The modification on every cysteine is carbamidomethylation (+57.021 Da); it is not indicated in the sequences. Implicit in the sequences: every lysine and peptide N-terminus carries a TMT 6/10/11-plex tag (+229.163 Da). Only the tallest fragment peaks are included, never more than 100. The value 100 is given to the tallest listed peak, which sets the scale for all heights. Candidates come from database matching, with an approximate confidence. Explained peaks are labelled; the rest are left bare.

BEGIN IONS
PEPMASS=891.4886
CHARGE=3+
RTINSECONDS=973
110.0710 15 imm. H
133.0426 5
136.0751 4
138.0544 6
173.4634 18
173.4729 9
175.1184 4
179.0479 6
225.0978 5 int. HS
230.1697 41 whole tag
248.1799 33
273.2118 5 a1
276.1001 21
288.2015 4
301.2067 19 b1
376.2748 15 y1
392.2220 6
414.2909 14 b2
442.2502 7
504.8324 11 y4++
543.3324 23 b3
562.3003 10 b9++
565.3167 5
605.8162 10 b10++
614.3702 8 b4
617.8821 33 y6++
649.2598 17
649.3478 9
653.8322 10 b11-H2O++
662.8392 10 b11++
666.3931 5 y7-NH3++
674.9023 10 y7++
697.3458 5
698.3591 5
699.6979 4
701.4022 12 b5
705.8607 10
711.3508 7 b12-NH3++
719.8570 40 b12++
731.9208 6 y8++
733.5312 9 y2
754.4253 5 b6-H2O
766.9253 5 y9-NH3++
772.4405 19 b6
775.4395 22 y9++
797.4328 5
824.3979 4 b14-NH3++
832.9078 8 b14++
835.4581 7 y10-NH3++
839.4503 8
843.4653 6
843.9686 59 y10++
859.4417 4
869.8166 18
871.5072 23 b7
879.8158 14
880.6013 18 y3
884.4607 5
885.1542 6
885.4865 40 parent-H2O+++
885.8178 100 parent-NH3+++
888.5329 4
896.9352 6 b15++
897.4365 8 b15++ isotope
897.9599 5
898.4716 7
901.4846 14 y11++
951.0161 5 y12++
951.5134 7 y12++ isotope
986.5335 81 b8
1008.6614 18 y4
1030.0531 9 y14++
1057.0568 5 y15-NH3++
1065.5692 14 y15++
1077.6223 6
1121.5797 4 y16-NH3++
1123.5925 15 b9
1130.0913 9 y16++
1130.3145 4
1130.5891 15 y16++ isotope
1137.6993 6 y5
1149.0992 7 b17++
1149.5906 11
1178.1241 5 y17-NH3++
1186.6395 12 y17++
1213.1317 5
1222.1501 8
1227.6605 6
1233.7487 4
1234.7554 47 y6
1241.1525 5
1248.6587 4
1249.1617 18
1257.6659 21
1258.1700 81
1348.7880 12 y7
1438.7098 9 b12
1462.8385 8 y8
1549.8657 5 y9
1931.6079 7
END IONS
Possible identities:
1) ALEASAVDHSNNPEQFKK (0.99)
Mods: only the fixed ones
Chemical formula: C109[13C]12H193N28[15N]3O36
Calculated mass: 2671.4538 Da
Error: -3.7 ppm
Matched intensity: 68%
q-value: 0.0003
Species: Chaetomium thermophilum
Measured neutral mass: 2671.444 Da
Residues whose order the peaks leave open: none

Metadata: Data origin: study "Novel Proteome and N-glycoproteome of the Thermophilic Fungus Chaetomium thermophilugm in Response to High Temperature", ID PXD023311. The sample was taken from Thermochaetoides thermophila. The sample: strain: CGMCC 3.17990; material: mycelium; medium: CCM medium; time: 3 days growth; temperature: 30, 50 and 55 °C mixed in one TMT set; fraction: 17. Cleaved with trypsin. MS2 spectra: HCD, acquired on Q Exactive Plus.